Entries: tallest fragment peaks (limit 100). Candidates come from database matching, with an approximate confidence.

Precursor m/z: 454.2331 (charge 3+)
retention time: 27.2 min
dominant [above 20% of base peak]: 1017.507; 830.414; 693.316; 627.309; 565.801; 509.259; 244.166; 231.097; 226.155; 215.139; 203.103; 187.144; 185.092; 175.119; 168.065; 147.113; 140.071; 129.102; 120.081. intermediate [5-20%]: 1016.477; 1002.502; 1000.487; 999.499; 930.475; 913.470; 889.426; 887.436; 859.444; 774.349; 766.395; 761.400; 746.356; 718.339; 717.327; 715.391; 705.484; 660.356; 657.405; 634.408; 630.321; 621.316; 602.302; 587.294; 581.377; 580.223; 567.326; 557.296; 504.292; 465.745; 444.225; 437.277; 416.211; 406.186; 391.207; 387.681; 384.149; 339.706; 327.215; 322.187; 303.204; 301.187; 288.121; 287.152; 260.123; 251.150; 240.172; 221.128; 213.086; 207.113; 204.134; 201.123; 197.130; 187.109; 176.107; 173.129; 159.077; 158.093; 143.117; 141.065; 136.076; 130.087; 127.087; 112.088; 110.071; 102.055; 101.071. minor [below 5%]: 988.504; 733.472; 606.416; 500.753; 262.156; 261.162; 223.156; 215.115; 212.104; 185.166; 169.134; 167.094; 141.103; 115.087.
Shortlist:
1. TEISFRPND[Carbamidomethyl]PK (confidence 75%)
2. anything else (confidence 25%)
Measured neutral mass: 1359.677 Da
Marked peaks:
Imm-E 102.055
Imm-R-NH3 112.088
Imm-F 120.081
y1-H2O 129.102
y1-NH3 130.087
y1 147.113
a2 203.103
b2-H2O 213.086
y2-H2O 226.155
b2 231.097
y2 244.166
internal PND[Carbamidomethyl] 384.149
internal SFR 391.207
y3 416.211
y7 2+ 465.745
internal ISFR 504.292
y8 2+ 509.259
y9 2+ 565.801
y10-H2O 2+ 621.316
y5 627.309
y10 2+ 630.321
y7 930.475
y8-H2O 999.499
y8-NH3 1000.487
y8 1017.507

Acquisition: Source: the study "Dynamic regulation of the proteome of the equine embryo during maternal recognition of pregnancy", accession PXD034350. In terms of species, the sample is from Equus caballus. Experimental condition: material: embryo (conceptus). The digest was prepared with trypsin. Tandem mass spectra were obtained on Q Exactive HF by means of HCD fragmentation.